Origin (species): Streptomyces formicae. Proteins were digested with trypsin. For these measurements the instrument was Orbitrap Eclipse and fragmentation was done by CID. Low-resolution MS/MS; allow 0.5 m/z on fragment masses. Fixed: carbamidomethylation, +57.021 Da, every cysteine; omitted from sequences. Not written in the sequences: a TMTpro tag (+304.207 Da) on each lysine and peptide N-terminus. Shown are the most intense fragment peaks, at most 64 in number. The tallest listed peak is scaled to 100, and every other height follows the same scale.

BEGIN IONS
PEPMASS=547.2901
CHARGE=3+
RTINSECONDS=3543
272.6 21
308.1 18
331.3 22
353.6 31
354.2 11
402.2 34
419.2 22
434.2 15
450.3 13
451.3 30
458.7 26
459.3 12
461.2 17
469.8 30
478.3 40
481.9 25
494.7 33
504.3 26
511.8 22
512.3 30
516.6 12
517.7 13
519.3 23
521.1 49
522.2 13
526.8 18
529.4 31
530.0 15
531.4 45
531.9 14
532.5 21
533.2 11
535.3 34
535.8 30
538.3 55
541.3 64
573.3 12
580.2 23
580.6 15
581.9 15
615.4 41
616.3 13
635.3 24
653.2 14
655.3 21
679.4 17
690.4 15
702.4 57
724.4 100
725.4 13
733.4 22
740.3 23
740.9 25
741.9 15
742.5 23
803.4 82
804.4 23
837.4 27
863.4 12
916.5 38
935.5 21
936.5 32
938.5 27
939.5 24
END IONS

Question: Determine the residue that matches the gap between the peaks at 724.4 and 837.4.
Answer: Delta = 113.0; match: leucine or isoleucine (L/I) (residue mass 113.1).

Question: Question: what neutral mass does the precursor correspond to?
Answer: M = (m/z − 1.00728) × 3 = 1638.848 Da.

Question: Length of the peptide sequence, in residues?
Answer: Residue count: 12.

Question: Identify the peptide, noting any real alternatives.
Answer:
1. SCTALTSHFGVR [very strong]

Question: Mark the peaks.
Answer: 331.3 is y3, 402.2 is y7^2, 458.7 is y8^2, 469.8 is b6^2, 478.3 is y4, 494.7 is y9^2, 504.3 is b7-H2O^2, 541.3 is p-H2O^3, 581.9 is b8^2, 615.4 is y5, 616.3 is y5 13C, 635.3 is b3-H2O, 655.3 is b9^2, 702.4 is y6, 724.4 is b4, 725.4 is b4 13C, 733.4 is b11^2, 803.4 is y7, 804.4 is y7 13C, 837.4 is b5, 916.5 is y8, 938.5 is b6

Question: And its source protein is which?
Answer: YwqJ-like deaminase (KY5_3321, A0A291Q9G6), residues 182 to 193.

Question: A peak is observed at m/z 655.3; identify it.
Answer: For m/z 655.3, the assignment is b9^2: the first 9 residues (SCTALTSHF), charge 2+.

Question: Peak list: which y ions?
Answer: y3, y4, y5, y6, y7, y8 and y9.

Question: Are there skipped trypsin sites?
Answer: No site was missed.